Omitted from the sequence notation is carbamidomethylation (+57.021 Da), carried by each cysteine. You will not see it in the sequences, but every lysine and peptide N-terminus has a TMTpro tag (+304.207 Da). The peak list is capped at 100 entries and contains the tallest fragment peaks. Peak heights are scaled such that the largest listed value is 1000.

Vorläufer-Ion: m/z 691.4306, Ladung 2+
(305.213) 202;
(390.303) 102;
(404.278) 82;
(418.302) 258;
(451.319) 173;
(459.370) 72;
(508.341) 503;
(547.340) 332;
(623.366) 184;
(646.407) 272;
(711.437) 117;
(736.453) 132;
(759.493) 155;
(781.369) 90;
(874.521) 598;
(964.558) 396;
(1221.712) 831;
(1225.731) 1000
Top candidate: IEVIDGK
Confidence: low
Competing matches: LEVLDGK [low]
Precursor neutral mass: 1380.847 Da
Assignments for the leading candidate: y1 451.319; y2 508.341; y3 623.366; y4 736.453; y6 964.558; b1 418.302; b2 547.340; b3 646.407; b4 759.493; b5 874.521; a1 390.303; cleaved tag 305.213

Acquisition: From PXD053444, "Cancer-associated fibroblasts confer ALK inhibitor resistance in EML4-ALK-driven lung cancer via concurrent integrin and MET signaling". Derived from Homo sapiens. The study asks how cancer-associated fibroblasts make EML4-ALK-driven non-small cell lung cancer cells resistant to ALK kinase inhibitors. Cell-type-specific labelling with amino acid precursors (CTAP) was combined with TMTpro 16-plex expression proteomics to compare cancer cells in monoculture and in coculture with fibroblasts, treated with vehicle (DMSO) or an ALK inhibitor, with 4 replicates each. All runs here are high-pH fractions of one multiplexed pool. Recorded for this sample: run type: fraction series; extract: whole proteome (no phospho-enrichment); tmt channels: vehicle (DMSO) or ALK inhibitor (AL1), monoculture or coculture with fibroblasts, 4 replicates each; fraction: 14. Proteins were cut into peptides with trypsin. Analysis was carried out on Q Exactive.